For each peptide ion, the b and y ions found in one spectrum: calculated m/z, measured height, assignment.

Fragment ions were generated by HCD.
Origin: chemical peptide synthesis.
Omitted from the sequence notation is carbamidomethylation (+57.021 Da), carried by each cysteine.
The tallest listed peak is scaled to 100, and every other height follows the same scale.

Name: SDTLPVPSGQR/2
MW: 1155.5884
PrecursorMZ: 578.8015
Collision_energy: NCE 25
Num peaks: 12
203.07 2 b2
272.65 1 y5^2
304.11 26 b3
370.71 12 y7^2
417.20 9 b4
427.25 4 y8^2
514.25 2 b5
544.28 22 y5
613.32 3 b6
643.35 3 y6
740.40 100 y7
853.49 2 y8

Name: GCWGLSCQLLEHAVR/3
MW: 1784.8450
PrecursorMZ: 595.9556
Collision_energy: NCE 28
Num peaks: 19
175.12 7 y1
218.06 36 b2
274.19 3 y2
345.22 5 y3
362.71 2 y6^2
404.14 4 b3
461.16 3 b4
482.28 12 y4
563.30 14 y9^2
606.81 46 y10^2
611.33 15 y5
663.35 21 y11^2
691.86 94 y12^2
724.41 17 y6
784.90 100 y13^2
837.49 13 y7
965.55 7 y8
1125.58 5 y9
1212.62 6 y10

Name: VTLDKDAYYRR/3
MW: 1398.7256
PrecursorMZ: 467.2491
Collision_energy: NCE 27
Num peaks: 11
175.12 6 y1
201.12 12 b2
364.70 20 y5^2
422.21 4 y6^2
429.23 1 b4
486.26 31 y7^2
543.77 43 y8^2
600.31 100 y9^2
650.84 92 y10^2
672.36 3 b6
728.38 3 y5

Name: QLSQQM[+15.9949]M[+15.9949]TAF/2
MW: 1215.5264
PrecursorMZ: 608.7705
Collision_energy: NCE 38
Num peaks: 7
166.09 100 y1
237.12 18 y2
242.15 24 b2
329.18 15 b3
457.24 8 b4
585.30 21 b5
732.33 12 b6

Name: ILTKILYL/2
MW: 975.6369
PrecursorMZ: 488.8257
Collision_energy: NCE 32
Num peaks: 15
132.10 61 y1
227.18 62 b2
295.17 59 y2
325.22 27 y5^2
328.22 7 b3
408.25 5 y3
423.28 3 b7^2
456.32 100 b4
521.33 5 y4
569.40 58 b5
649.43 17 y5
682.49 37 b6
750.48 78 y6
845.55 20 b7
863.56 21 y7

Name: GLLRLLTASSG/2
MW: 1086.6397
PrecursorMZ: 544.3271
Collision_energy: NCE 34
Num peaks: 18
163.07 100 y2
171.11 8 b2
250.10 30 y3
284.20 2 b3
321.14 3 y4
333.74 3 b6^2
384.26 7 b7^2
419.78 3 b8^2
422.19 5 y5
440.30 19 b4
463.30 2 b9^2
553.38 15 b5
666.47 55 b6
767.51 43 b7
804.46 4 y8
838.55 72 b8
917.54 8 y9
925.58 52 b9

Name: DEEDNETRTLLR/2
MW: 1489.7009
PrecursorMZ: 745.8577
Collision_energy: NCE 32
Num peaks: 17
175.12 45 y1
245.08 22 b2
288.20 6 y2
374.12 5 b3
380.25 28 y6^2
401.29 5 y3
444.77 2 y7^2
489.15 4 b4
501.79 100 y8^2
559.30 25 y9^2
623.82 27 y10^2
688.34 95 y11^2
759.48 2 y6
989.38 2 b8
1090.43 5 b9
1203.51 8 b10
1316.60 16 b11

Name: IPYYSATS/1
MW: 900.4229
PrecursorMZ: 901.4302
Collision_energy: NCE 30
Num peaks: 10
207.10 12 y2
211.14 85 b2
365.17 5 y4
374.21 100 b3
528.23 13 y5
537.27 58 b4
624.30 30 b5
695.34 23 b6
788.35 43 y7
796.39 11 b7